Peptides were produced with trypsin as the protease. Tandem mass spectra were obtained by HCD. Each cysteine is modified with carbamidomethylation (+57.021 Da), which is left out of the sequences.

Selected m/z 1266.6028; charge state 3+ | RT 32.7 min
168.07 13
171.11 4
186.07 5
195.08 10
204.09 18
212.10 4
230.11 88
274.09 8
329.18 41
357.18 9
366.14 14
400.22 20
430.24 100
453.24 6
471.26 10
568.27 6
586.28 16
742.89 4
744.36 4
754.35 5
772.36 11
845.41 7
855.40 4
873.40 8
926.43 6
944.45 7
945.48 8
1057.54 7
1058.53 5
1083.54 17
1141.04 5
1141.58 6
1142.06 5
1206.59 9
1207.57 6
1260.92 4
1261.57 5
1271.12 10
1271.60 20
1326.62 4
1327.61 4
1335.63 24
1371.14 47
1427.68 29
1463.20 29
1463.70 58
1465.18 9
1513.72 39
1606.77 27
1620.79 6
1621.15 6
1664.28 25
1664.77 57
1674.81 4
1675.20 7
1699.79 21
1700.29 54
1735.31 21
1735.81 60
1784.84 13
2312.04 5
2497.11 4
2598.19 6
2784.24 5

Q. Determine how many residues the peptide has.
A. 33 residues long.

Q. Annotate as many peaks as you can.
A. 430.24 = y4; 744.36 = y7 +QAD; 845.41 = y8 +T; 742.89 = y13^2+; 945.48 = y16^2+ +YLE; 1083.54 = y18^2+ +FE; 1141.04 = y19^2+ +D; 1206.59 = y20^2+ +M; 1335.63 = y22^2+ +EE; 1371.14 = y23^2+ +A; 1427.68 = y24^2+ +L; 1463.20 = y25^2+ +A; 1513.72 = y26^2+ +T; 1606.77 = y27^2+ +W; 1664.28 = y28^2+ +D; 1699.79 = y29^2+ +A; 1735.31 = y30^2+ +A; 1784.84 = y31^2+ +V; 230.11 = b2 +TQ; 329.18 = b3 +V; 400.22 = b4 +A; 471.26 = b5 +A; 586.28 = b6 +D; 772.36 = b7 +W; 873.40 = b8 +T; 944.45 = b9 +A; 1326.62 = y22-18^2+; 212.10 = b2-18; 453.24 = b5-18; 568.27 = b6-18; 754.35 = b7-18; 855.40 = b8-18; 926.43 = b9-18; 1260.92 = prec-17^3+; 171.11 = int VA; 357.18 = int VAAD; 1463.70 = y25^2+ iso1; 1664.77 = y28^2+ iso1; 1700.29 = y29^2+ iso1; 1735.81 = y30^2+ iso1

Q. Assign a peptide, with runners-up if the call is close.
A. TQVAADWTALAEEMDFEYLEIRQLETQADPTGR, almost certain